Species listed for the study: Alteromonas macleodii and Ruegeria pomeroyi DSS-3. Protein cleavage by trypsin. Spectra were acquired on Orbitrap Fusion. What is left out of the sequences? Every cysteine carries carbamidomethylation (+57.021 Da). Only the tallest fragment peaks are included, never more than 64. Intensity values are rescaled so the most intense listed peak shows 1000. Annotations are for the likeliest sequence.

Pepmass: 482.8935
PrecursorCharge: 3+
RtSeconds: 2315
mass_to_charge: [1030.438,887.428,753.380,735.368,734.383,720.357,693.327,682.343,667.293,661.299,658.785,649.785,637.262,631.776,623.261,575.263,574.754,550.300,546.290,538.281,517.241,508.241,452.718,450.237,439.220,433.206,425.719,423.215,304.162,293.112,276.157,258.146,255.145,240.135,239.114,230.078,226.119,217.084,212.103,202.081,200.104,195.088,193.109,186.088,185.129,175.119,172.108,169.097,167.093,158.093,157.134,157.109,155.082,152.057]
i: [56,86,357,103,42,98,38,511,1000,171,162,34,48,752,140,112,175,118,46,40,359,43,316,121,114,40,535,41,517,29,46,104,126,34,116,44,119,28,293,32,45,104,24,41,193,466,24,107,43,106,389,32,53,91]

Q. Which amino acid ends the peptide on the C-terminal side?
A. Arginine (R)

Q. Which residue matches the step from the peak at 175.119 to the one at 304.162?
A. A residue mass of 129.043, that of glutamate (E), matches the observed gap of 129.043.

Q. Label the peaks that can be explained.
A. y1 +R at 175.119, y2 +E at 304.162, y3 +E at 433.206, y5 +PM at 661.299, y7++ +SR at 452.718, y8++ +E at 517.241, y9++ +D at 574.754, y10++ +N at 631.776, y11++ +A at 667.293, b2 +IA at 185.129, y1-H2O at 157.109, y1-NH3 at 158.093, y8-H2O++ at 508.241, y10-NH3++ at 623.261, y11-NH3++ at 658.785, a2 at 157.134, int AN at 186.088, int ND-CO at 202.081, int ES at 217.084, int ND at 230.078

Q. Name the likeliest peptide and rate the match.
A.
- IANDESRPMEER, secure

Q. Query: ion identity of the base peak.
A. You are looking at y11++ at m/z 667.293, which corresponds to the last 11 residues (ANDESRPMEER), charge 2+.

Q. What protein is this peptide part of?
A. Small ribosomal subunit protein uS14 (rpsN, Q5LW45, Ruegeria pomeroyi), residues 30 to 41.